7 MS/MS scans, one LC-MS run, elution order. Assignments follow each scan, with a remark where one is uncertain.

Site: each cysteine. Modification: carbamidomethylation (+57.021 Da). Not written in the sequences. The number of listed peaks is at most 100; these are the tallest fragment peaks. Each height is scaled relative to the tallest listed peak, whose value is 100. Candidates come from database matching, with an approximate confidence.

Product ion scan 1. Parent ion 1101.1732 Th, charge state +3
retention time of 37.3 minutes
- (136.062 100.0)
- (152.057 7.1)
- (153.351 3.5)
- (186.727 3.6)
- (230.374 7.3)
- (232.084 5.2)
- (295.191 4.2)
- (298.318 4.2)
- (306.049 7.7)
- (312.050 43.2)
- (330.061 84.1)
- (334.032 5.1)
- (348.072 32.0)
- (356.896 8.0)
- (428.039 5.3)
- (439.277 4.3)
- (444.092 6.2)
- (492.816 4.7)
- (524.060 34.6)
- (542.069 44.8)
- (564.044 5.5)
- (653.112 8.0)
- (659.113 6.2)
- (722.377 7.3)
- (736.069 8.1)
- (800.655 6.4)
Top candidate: none found
Precursor neutral mass: 3300.498 Da

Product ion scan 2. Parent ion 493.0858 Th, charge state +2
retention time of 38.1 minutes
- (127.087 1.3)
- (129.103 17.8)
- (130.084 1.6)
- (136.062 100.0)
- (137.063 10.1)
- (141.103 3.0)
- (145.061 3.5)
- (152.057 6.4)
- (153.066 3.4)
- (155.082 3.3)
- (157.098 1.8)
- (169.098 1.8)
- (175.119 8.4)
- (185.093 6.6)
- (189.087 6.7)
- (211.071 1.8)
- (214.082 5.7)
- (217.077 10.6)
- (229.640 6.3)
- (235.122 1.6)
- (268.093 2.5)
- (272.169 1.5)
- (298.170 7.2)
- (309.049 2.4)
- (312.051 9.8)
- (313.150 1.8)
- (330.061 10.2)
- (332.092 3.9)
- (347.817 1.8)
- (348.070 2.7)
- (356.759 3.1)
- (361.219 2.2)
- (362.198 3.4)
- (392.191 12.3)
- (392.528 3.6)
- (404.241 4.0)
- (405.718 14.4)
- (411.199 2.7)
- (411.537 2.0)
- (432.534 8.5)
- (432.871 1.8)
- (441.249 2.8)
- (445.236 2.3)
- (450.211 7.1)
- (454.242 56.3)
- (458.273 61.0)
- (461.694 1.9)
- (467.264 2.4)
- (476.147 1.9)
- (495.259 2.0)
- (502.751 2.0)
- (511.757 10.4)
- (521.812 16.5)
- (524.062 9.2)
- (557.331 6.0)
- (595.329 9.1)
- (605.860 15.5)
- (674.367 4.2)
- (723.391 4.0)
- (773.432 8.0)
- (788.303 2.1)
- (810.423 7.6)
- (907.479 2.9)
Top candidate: not identified
Precursor neutral mass: 984.157 Da

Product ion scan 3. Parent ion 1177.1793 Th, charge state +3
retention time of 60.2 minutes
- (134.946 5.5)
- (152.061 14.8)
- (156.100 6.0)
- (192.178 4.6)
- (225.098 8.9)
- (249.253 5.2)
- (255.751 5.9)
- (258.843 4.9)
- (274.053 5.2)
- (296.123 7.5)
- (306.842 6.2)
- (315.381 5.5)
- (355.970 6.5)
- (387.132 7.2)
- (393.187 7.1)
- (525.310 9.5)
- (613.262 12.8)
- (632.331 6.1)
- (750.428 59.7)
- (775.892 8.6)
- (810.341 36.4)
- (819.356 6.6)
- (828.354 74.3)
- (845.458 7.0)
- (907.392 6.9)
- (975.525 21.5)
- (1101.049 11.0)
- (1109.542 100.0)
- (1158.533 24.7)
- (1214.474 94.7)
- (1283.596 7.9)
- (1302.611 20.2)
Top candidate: HSSVSDSQPCEPPSVGTEYSQGAS[Phospho]PQPQHQLK
Confidence: leaning
Other contenders: HSSVSDSQPCEPPSVGTEYS[Phospho]QGASPQPQHQLK (doubtful); HSSVSDSQPCEPPS[Phospho]VGTEYSQGASPQPQHQLK (doubtful)
Source protein: Homeobox protein cut-like 1 (CUX1, P39880)
Residues: 1214-1245
Precursor neutral mass: 3528.516 Da
Fragment ions (top candidate): {"225.098": "b2", "387.132": "internal PCE", "393.187": "b4-H2O", "525.310": "y4", "613.262": "b6", "750.428": "y6", "775.892": "y14-H3PO4++", "810.341": "b8-H2O", "828.354": "b8", "907.392": "b9-H2O", "975.525": "y8", "1109.542": "y21-H3PO4++", "1158.533": "y21++", "1214.474": "b11", "1302.611": "y24-H3PO4++"}

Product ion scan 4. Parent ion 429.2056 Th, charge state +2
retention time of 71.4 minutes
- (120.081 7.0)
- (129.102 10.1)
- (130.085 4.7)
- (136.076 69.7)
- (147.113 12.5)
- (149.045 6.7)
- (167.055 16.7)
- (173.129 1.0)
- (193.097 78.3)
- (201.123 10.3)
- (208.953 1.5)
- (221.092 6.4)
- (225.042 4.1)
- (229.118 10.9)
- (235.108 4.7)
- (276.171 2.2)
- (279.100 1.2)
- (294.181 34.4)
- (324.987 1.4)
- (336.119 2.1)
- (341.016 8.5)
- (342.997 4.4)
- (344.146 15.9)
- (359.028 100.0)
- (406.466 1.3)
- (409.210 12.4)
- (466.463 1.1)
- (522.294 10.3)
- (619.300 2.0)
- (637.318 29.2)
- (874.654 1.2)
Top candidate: DLYGDFK
Confidence: tentative
Precursor neutral mass: 856.397 Da
Fragment ions: {"120.081": "F immonium", "129.102": "y1-H2O", "130.085": "y1-NH3", "136.076": "Y immonium", "147.113": "y1", "201.123": "a2", "229.118": "b2", "276.171": "y2-H2O", "294.181": "y2", "336.119": "internal YGD", "409.210": "y3"}

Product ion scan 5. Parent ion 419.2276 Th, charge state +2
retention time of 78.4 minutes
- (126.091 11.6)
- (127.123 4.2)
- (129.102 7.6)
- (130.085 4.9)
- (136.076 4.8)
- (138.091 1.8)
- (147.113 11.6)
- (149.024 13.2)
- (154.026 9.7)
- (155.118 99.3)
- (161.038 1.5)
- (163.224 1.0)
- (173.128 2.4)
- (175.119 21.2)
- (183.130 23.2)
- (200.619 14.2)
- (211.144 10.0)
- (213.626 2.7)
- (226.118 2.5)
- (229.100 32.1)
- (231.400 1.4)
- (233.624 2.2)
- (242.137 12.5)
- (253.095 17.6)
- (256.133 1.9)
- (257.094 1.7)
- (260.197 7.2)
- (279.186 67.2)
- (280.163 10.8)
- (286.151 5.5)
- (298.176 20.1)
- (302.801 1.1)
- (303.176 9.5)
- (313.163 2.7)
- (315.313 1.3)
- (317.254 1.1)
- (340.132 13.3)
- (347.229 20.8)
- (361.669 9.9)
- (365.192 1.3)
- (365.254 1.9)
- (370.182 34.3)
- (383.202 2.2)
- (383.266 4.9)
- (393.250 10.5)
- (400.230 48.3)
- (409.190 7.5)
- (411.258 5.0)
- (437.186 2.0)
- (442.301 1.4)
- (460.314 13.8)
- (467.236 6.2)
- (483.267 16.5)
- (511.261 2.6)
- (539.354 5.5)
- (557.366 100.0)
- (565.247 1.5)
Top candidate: S[Phospho]IPLSIK
Confidence: fairly confident
Precursor neutral mass: 836.441 Da
Fragment ions: {"129.102": "y1-H2O", "130.085": "y1-NH3", "147.113": "y1", "253.095": "a2", "260.197": "y2", "279.186": "y5++", "280.163": "b3-H3PO4", "298.176": "internal PLS", "347.229": "y3", "393.250": "b4-H3PO4", "411.258": "internal IPLS", "442.301": "y4-H2O", "460.314": "y4", "539.354": "y5-H2O", "557.366": "y5"}

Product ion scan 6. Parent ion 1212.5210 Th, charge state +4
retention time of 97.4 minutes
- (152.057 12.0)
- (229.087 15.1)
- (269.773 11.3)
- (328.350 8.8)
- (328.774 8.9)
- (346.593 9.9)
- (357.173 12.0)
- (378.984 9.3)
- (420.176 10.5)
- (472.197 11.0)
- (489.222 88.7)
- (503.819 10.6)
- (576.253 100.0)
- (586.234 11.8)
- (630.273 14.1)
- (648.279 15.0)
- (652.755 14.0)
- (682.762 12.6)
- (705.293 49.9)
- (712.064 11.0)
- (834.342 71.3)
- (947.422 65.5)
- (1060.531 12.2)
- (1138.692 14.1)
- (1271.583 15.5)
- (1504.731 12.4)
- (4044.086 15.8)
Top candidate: no reliable match
Precursor neutral mass: 4846.055 Da

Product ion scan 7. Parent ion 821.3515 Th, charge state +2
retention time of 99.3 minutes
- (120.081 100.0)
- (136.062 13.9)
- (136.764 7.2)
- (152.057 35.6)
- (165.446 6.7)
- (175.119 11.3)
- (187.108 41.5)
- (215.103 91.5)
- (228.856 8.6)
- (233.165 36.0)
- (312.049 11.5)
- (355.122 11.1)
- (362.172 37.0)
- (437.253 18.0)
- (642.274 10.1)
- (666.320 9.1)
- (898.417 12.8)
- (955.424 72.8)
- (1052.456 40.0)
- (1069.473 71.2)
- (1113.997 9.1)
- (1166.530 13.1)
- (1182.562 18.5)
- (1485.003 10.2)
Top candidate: DVFLNGS[Phospho]YNDYVR
Confidence: confident
Source protein: YTH domain-containing protein 1 (YTHDC1, Q96MU7)
Residues: 582-594
Precursor neutral mass: 1640.688 Da
Fragment ions: {"120.081": "F immonium", "175.119": "y1", "187.108": "a2", "215.103": "b2", "362.172": "b3", "437.253": "y3", "666.320": "y5", "898.417": "y7-H3PO4", "955.424": "y8-H3PO4", "1069.473": "y9-H3PO4", "1182.562": "y10-H3PO4"}

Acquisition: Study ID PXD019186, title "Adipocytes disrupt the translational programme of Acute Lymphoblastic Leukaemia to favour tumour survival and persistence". The analysed material came from Homo sapiens. Sample details: strain: Nalm-6; material: leukaemia cells isolated from co-culture; health: acute lymphoblastic leukaemia; medium: RPMI 1640 with 10% FBS; extract: phosphopeptides (TiO2 enrichment). Peptides were produced with trypsin as the protease. The instrument was Q Exactive.